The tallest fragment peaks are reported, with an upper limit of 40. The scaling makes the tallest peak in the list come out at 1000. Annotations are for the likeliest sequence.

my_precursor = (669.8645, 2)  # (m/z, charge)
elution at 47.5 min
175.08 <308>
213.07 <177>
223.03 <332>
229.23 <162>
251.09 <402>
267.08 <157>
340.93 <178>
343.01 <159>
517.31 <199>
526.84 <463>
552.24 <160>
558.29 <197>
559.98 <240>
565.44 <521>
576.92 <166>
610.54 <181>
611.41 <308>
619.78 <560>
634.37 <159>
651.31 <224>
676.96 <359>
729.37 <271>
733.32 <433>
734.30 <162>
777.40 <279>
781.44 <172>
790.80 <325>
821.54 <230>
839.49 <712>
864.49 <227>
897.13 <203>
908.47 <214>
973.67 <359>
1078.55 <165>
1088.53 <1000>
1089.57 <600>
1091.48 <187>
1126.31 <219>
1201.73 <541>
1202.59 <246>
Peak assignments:
m/z 1088.53: y9+
m/z 1089.57: y9+ 13C
m/z 1201.73: y10+
m/z 251.09: b2+
m/z 973.67: y8+
m/z 223.03: a2+
m/z 175.08: y1+
m/z 729.37: y6+
m/z 1202.59: y10+ 13C
m/z 908.47: a8+
Candidate: HLDMILNVEVR (secure, 98%)
Monoisotopic mass: 1337.7126 Da
Mass error: +1.4 ppm
Share of listed intensity explained: 35%
Bond coverage: 5 of 10
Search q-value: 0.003
Residues whose order the peaks leave open: M4-I5, L6-V10

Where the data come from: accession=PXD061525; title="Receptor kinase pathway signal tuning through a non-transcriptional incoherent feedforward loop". Organism(s): Arabidopsis thaliana. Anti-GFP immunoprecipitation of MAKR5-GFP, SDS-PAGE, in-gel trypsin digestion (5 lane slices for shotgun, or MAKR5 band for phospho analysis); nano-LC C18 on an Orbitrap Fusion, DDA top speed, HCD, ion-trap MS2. Protease: trypsin. Recorded on Orbitrap Fusion. Low-resolution MS/MS; allow 0.5 m/z on fragment masses.